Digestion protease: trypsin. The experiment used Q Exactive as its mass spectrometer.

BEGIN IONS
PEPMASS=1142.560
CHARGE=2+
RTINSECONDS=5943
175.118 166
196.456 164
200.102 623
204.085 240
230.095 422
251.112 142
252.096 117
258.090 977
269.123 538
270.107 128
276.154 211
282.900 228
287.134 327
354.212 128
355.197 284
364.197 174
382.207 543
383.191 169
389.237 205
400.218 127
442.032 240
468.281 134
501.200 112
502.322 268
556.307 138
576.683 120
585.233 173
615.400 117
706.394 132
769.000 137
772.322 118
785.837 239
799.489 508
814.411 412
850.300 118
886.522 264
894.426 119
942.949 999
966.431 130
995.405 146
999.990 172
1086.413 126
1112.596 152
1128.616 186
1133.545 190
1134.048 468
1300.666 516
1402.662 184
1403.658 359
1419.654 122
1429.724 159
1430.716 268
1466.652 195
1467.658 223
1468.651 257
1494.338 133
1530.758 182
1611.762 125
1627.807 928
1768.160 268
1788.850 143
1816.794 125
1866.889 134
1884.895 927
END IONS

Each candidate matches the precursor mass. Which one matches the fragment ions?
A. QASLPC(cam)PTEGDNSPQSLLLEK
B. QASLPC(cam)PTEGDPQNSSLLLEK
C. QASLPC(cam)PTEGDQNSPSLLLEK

Answer: C, QASLPC(cam)PTEGDQNSPSLLLEK. Match counts for b and y ions: 16 for A, 16 for B and 18 for C.

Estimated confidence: 99%
Ion assignments:
m/z 276.154: y2
m/z 389.237: y3
m/z 502.322: y4
m/z 615.400: y5
m/z 799.489: y7
m/z 886.522: y8
m/z 1128.616: y10
m/z 1300.666: y12
m/z 1429.724: y13
m/z 1530.758: y14
m/z 1627.807: y15
m/z 814.411: y15++
m/z 894.426: y16++
m/z 1884.895: y17
m/z 942.949: y17++
m/z 200.102: b2
m/z 287.134: b3
m/z 400.218: b4
m/z 556.307: y10-NH3++
m/z 1866.889: y17-H2O
m/z 269.123: b3-H2O
m/z 270.107: b3-NH3
m/z 382.207: b4-H2O
m/z 383.191: b4-NH3
m/z 966.431: b9-H2O
m/z 1133.545: p-H2O++
m/z 1134.048: p-NH3++
m/z 230.095: internal PC(cam)-CO
m/z 258.090: internal PC(cam)
m/z 585.233: internal PC(cam)PTE
m/z 1430.716: y13 M+1